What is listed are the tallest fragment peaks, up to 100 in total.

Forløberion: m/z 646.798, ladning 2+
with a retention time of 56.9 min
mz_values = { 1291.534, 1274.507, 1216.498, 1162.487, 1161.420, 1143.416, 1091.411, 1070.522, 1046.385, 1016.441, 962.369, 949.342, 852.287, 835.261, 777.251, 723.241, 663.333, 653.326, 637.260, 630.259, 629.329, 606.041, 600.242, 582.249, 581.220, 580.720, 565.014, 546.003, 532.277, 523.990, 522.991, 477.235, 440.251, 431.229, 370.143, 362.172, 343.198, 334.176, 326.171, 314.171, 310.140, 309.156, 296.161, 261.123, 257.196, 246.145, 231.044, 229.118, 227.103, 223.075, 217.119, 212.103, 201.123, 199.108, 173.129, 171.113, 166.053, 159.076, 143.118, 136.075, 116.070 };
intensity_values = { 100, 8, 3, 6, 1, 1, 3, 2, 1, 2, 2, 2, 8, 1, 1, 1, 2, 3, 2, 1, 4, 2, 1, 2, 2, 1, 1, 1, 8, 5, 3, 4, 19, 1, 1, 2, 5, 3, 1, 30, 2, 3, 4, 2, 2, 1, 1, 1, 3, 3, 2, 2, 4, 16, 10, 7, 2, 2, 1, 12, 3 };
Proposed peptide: YLKEEPYFGM(ox)
Match confidence: 90%
Mods: oxidation on M10
Formula: C61H85N11O18S
Monoisotopic mass: 1291.5795 Da
Matched intensity: 8%
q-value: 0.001
Source protein: Alpha-ketoglutarate-dependent dioxygenase FTO (FTO, Q9C0B1)
Taxon: Homo sapiens
Precursor neutral mass: 1291.581 Da
Fragment annotation: 136.075 (imm. Y), 159.076 (y2-CH4SO), 166.053 (y1), 223.075 (y2), 370.143 (y3), 630.259 (y5), 663.333 (b5), 1016.441 (y8), 1070.522 (b8)

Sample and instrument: This sample is of Homo sapiens origin. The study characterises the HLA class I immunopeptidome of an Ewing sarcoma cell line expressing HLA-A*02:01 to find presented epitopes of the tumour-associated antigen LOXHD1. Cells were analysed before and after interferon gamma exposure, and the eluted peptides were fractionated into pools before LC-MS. Conditions of this sample: run type: fraction series; strain: SK-N-MC expressing HLA-A*02:01; material: cells; health: Ewing sarcoma; treatment: untreated; extract: HLA class I peptides (bb7.2 immunoprecipitation); fraction: 5. The peptides went into the measurement without being digested by a protease. Measurements were performed with Orbitrap Fusion as the instrument.